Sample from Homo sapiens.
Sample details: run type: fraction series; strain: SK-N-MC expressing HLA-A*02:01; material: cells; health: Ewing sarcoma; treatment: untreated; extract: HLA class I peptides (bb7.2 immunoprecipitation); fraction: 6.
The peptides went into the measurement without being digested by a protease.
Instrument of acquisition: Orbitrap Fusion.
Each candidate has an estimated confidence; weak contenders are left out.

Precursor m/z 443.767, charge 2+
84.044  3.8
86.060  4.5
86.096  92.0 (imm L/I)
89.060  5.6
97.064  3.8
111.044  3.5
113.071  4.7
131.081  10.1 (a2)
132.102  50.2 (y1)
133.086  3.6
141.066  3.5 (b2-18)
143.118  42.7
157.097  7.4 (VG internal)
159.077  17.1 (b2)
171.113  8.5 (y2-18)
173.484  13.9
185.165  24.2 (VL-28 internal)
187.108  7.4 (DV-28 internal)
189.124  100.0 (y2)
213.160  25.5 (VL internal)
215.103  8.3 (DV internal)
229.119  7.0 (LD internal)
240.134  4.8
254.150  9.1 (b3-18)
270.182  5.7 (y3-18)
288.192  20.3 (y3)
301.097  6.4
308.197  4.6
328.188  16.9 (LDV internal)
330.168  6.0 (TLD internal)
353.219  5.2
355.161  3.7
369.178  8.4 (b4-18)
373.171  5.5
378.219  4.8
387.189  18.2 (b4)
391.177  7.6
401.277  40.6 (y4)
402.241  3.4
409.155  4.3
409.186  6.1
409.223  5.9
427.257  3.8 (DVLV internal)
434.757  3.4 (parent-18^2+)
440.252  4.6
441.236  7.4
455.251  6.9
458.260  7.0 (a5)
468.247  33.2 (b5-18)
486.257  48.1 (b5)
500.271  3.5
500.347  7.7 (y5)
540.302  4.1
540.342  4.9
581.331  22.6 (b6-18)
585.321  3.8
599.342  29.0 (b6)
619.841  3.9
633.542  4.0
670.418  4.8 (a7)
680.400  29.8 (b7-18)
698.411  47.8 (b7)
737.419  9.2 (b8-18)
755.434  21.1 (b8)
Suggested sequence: GTLDVLVGL (0.99)
PTMs: none | Explained intensity: 80% | Bond coverage: 6 of 8 | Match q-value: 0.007 | Protein match: V-type proton ATPase subunit C 1 (ATP6V1C1, P21283) | Protein's organism: Homo sapiens | Stretches of unproven order: G1-T2, L3-D4